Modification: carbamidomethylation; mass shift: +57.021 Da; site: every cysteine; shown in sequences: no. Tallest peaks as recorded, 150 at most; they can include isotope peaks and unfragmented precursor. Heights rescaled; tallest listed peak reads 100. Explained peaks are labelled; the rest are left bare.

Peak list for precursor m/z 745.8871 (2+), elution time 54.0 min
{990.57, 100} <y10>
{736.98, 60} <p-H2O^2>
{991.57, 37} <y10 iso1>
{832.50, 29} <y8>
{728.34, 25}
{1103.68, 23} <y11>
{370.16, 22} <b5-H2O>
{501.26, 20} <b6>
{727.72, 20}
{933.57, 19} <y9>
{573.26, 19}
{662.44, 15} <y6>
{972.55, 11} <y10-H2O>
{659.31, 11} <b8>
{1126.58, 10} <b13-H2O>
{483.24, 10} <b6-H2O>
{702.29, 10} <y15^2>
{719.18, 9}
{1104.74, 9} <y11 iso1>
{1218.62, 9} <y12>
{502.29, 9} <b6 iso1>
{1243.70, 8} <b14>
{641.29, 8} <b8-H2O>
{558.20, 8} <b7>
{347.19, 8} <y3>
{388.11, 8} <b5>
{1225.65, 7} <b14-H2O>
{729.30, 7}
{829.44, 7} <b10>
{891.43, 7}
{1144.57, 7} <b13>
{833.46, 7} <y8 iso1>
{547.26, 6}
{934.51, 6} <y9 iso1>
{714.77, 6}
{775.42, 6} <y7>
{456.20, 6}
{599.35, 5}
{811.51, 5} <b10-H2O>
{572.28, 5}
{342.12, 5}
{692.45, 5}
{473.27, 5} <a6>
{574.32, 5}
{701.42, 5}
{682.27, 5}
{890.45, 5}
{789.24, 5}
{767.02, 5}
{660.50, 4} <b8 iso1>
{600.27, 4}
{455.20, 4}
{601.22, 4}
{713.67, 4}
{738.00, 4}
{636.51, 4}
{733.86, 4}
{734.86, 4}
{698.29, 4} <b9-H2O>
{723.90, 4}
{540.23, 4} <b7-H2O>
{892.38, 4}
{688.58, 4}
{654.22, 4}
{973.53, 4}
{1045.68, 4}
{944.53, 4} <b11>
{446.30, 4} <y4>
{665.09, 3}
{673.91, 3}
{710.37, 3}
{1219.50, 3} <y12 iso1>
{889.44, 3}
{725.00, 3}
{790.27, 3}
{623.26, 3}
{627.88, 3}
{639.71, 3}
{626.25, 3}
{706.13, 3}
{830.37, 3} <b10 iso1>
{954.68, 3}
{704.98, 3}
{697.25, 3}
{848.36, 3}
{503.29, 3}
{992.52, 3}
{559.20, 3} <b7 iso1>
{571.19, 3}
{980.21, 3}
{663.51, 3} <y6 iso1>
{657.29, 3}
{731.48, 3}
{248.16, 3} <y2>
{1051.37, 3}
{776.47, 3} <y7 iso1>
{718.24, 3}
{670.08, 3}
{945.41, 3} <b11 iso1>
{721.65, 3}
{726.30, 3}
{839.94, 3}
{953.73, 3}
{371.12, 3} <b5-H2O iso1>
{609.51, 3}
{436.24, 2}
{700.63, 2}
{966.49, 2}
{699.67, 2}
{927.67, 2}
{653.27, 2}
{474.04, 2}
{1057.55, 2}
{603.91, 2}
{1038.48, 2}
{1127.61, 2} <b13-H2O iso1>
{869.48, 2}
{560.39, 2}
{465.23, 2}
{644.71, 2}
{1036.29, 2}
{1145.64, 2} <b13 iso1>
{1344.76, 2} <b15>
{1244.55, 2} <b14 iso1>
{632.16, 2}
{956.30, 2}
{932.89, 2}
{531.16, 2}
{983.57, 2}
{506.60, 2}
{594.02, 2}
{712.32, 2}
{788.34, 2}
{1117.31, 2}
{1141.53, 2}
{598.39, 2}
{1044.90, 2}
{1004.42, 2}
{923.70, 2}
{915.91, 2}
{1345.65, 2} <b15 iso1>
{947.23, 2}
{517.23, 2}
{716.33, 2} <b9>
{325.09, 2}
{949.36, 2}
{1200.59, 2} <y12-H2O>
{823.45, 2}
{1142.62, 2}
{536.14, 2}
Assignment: SGGADIGTGLDTVVTK (confidence 99%)
PTMs: none; Elemental formula: C62H107N17O25; Precursor error: -1.8 ppm; Protein: Probable hypoxanthine oxidase XdhD (xdhD, Q8XD64); Residues: 681-696; Species: Escherichia coli; Observed mass: 1489.760 Da; Peptide ends: one end was not made by the enzyme; Residues whose order the peaks leave open: G2-A4

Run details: Sample organism: Escherichia coli. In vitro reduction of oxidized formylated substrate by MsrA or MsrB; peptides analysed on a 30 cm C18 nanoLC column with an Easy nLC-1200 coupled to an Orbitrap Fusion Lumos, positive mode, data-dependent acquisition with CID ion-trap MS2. Recorded for this sample: method: C18 nanoLC, Orbitrap Fusion Lumos, positive mode, DDA CID. Proteins were proteolysed with trypsin. Precursors were fragmented using CID. Fragment masses are of low resolution, good to about 0.5 m/z.